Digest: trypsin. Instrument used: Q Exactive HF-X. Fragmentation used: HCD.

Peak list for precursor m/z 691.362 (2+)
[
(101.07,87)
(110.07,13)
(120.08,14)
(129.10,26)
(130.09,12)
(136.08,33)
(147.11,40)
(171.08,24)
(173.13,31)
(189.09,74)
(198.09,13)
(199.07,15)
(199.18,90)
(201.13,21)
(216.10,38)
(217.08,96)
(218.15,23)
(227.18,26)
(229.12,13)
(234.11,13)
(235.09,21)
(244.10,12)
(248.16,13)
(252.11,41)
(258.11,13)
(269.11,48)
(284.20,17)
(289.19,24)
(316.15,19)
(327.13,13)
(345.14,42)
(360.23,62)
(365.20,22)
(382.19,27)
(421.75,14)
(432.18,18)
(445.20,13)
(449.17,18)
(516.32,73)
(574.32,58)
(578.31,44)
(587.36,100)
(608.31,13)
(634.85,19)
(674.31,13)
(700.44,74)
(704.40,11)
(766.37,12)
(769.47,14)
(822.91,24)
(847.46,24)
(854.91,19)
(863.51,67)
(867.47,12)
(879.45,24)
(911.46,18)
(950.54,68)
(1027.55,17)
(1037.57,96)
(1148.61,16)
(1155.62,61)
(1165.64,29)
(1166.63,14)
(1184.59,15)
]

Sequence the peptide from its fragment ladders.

For the precursor at m/z 691.362 in charge state 2+, the neutral mass is 1380.709 Da.

y ions, from the C-terminus, starting at water plus a proton (19.018):
y1 147.11: +128.09 = K
y2 218.15: +71.04 = A
y3 289.19: +71.04 = A
y4 360.23: +71.04 = A
y? 516.32: +156.09 = maybe R, or G + V; order not shown
y? 587.36: +71.04 = A
y? 700.44: +113.08 = L/I
y? 863.51: +163.07 = Y
y? 950.54: +87.03 = S
y? 1037.57: +87.03 = S
y? 1165.64: +128.07 = Q
Difference between MH+ and the last y ion: 216.08 = maybe C + L/I, or D + T, or E + S; order not shown

Starting from a proton (1.007), the b series reads from the N-terminus:
b2 217.08: +216.07 = maybe D + T, or E + S; order not shown
b3 345.14: +128.06 = Q
b4 432.18: +87.04 = S

These steps get as far as (216.07 Da)QSSYLA(156.09 Da)AAAK, leaving the gaps open. Read L as L or I.

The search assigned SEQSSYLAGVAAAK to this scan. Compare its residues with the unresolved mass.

SE accounts for the 216.07 gap (calc. 216.075).
GV accounts for the 156.09 gap (calc. 156.090).
Peptide mass: 1380.689 Da (calculated).

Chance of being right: 99%
Assigned peaks:
mz,ion
101.07,Q immonium
129.10,y1-H2O
130.09,y1-NH3
136.08,Y immonium
147.11,y1
189.09,a2
198.09,int QS-H2O
199.07,b2-H2O
201.13,y2-NH3
216.10,int QS
217.08,b2
218.15,y2
258.11,int EQ
289.19,y3
327.13,b3-H2O
345.14,b3
360.23,y4
432.18,b4
516.32,y6
574.32,y12-H2O(2+)
587.36,y7
700.44,y8
863.51,y9
950.54,y10
1037.57,y11
1148.61,y12-NH3
1165.64,y12